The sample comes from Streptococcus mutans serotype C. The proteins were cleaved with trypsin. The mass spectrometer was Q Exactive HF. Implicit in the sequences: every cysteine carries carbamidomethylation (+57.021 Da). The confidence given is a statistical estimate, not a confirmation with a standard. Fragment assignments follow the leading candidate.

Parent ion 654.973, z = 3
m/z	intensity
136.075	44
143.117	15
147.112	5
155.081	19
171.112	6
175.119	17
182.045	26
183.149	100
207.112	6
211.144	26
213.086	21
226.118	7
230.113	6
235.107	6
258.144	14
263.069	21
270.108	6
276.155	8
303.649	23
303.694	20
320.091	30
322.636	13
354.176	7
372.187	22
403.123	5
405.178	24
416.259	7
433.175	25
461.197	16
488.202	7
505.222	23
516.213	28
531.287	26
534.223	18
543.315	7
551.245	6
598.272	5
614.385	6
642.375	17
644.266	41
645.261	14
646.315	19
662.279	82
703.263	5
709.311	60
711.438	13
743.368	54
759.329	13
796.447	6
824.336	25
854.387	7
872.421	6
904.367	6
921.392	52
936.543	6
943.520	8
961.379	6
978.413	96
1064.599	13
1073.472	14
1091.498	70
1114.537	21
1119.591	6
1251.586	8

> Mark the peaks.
{"147.112": "y1", "276.155": "y2", "505.222": "y4", "709.311": "y6", "824.336": "y7", "921.392": "y8", "461.197": "y8 2+", "978.413": "y9", "1091.498": "y10", "263.069": "b2", "320.091": "b3", "433.175": "b4", "534.223": "b5", "662.279": "b6", "759.329": "b7", "872.421": "b8", "258.144": "y2-H2O", "488.202": "y4-NH3", "904.367": "y8-NH3", "961.379": "y9-NH3", "1073.472": "y10-H2O", "516.213": "b5-H2O", "644.266": "b6-H2O", "645.261": "b6-NH3", "405.178": "a4", "143.117": "int. GL-CO", "155.081": "int. GP", "171.112": "int. GL", "183.149": "int. PI-CO", "211.144": "int. PI", "213.086": "int. PD", "226.118": "int. QP", "230.113": "int. TQ", "270.108": "int. GPD"}

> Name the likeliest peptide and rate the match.
DM(ox)GLTQPILGPDGFNDEK
How sure: high
Apparently also in the isolation window: KLTEAVPGFPIVLHGGSGIPDDQIR (4+), giving y1 175.119, y3 416.259, y4 531.287, b5 543.315, y5 646.315, y6 743.368, b9 943.520